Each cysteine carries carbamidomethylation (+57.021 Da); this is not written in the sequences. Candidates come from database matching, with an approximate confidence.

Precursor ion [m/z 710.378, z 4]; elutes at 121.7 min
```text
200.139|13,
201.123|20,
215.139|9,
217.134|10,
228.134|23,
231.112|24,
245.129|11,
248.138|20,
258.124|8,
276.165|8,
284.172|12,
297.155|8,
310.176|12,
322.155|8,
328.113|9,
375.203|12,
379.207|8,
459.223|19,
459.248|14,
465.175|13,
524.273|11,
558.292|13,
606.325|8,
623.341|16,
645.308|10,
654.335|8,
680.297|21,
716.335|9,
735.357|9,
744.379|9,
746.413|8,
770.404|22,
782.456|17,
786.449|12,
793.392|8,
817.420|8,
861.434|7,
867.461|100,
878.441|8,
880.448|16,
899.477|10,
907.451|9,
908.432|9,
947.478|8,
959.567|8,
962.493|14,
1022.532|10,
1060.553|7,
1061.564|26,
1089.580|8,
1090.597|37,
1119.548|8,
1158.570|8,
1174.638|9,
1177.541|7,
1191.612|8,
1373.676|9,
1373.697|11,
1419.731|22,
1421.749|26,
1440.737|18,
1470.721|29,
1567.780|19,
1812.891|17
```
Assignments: y2 = 284.17; b14²⁺ = 770.40; y7 = 782.46; precursor²⁺ = 1419.73; b13 = 1440.74; b17 = 1812.89
Candidate: TKEEVHKELFAAGVTGDMLNSLALHK [0.60]
Precursor neutral mass: 2837.483 Da

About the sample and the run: The sample was taken from Schistosoma mansoni. Sample details: material: male posterior third (back end); time: adult, 45 days after mouse infection; sex: male. Digestion protease: trypsin.